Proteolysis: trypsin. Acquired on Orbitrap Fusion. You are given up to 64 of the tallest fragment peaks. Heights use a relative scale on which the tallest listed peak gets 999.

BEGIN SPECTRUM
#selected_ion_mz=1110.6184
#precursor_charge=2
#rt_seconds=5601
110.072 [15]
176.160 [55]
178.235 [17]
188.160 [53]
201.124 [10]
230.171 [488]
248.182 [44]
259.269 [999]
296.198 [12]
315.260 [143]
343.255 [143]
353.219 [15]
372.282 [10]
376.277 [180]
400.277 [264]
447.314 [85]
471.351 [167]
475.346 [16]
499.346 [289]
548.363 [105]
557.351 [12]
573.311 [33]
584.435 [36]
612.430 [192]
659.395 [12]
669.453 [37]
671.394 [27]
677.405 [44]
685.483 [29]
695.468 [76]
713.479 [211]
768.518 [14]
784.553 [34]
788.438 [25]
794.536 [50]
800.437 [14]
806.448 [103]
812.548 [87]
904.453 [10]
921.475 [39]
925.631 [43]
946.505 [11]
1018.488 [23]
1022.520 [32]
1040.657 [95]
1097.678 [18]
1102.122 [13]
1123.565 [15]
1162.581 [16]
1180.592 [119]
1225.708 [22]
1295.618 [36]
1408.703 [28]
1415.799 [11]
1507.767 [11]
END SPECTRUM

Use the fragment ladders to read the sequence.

The neutral mass calculated from the precursor m/z 1110.6184 and charge 2+ is 2219.222 Da.

y ions, from the C-terminus, starting at water plus a proton (19.018):
y1 376.277: +357.259 = K(+229.16)
y2 447.314: +71.037 = A
y3 548.363: +101.049 = T
y4 677.405: +129.042 = E
y5 806.448: +129.043 = E
y6 921.475: +115.027 = D
y7 1022.520: +101.045 = T
y8 1123.565: +101.045 = T
y9 1180.592: +57.027 = G
y10 1295.618: +115.026 = tentatively D
y11 1408.703: +113.085 = L/I
y12 1507.767: +99.064 = V
Final y -> MH+: 712.46 = a stretch that the mass alone does not identify

In the b series, reading runs from the N-terminus and begins at a proton (1.007):
b1 343.255: +342.248 = L/I with the terminal +229.16
b2 400.277: +57.022 = G
b3 499.346: +99.069 = V
b4 612.430: +113.084 = L/I
b5 713.479: +101.049 = T
b6 812.548: +99.069 = V
b7 925.631: +113.083 = L/I
b8 1040.657: +115.026 = tentatively D
b9 1097.678: +57.021 = G

Result: (+229.16)-LGVLTVL<115.026>GTTDEETAK(+229.16), incomplete where a mass is shown. L stands for leucine or isoleucine, which have the same mass.

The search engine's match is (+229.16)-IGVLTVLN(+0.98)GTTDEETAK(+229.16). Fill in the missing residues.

115.026 Da is N(+0.98), whose residues add up to 115.027.
Whole peptide: calculated 2219.230 Da, measured 2219.222.

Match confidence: 0.99
Fragment matches: y1 (376.277), y2 (447.314), y3 (548.363), y4 (677.405), y5 (806.448), y6 (921.475), y7 (1022.520), y8 (1123.565), y9 (1180.592), y10 (1295.618), y11 (1408.703), y12 (1507.767), b1 (343.255), b2 (400.277), b3 (499.346), b4 (612.430), b5 (713.479), b6 (812.548), b7 (925.631), b8 (1040.657), b9 (1097.678), y4-H2O (659.395), y5-H2O (788.438), y6-NH3 (904.453), y9-H2O (1162.581), b5-H2O (695.468), b6-H2O (794.536), a1 (315.260), a2 (372.282), a3 (471.351), a4 (584.435), a5 (685.483), a6 (784.553), parent-NH3^2 (1102.122), internal TV (201.124), whole tag (230.171)